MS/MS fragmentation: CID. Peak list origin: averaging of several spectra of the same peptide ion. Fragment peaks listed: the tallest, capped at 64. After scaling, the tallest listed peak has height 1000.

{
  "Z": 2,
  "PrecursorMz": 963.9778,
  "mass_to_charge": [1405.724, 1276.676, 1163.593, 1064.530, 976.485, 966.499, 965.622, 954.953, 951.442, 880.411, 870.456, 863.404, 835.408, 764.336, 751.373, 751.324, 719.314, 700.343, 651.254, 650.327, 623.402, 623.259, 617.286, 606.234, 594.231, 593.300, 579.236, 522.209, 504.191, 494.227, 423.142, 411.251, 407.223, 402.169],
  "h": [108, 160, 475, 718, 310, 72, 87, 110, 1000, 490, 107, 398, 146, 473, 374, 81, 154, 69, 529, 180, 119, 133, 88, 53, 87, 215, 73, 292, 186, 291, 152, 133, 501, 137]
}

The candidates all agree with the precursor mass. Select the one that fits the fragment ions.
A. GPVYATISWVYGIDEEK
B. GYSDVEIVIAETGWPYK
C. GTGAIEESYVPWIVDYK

B: GYSDVEIVIAETGWPYK. Matched b and y ions per candidate: 0 for A, 16 for B and 0 for C.

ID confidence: 99%
Peak labels: 407.22 (y3), 593.30 (y4), 650.33 (y5), 751.37 (y6), 880.41 (y7), 951.44 (y8), 1064.53 (y9), 1163.59 (y10), 1276.68 (y11), 1405.72 (y12), 423.14 (b4), 522.21 (b5), 651.25 (b6), 764.34 (b7), 863.40 (b8), 976.49 (b9), 623.26 (a6), 835.41 (a8), 954.95 (precursor-H2O++)